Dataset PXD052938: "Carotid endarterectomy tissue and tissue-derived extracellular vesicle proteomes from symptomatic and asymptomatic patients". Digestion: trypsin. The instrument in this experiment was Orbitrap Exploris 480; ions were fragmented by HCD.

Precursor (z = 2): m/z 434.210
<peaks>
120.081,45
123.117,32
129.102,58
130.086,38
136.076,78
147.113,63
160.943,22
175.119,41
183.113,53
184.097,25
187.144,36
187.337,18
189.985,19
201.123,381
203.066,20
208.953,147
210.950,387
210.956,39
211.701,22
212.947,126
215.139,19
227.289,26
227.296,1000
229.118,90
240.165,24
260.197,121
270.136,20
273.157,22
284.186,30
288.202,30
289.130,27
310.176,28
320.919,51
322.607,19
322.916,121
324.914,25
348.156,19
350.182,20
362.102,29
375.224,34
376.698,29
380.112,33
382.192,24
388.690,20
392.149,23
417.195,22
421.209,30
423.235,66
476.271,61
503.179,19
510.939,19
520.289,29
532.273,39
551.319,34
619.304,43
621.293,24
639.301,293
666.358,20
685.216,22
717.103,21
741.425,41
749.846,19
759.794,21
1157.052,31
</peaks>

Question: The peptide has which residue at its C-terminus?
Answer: The residue is lysine (K).

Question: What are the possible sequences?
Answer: {"DLM(+31.99)TDLK": "90%"}

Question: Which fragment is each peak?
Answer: 147.113 = y1; 260.197 = y2; 375.224 = y3; 476.271 = y4; 639.301 = y5; 376.698 = y6(2+); 229.118 = b2; 392.149 = b3; 129.102 = y1-H2O; 130.086 = y1-NH3; 621.293 = y5-H2O; 201.123 = a2; 362.102 = internal M(+31.99)TD-H2O; 380.112 = internal M(+31.99)TD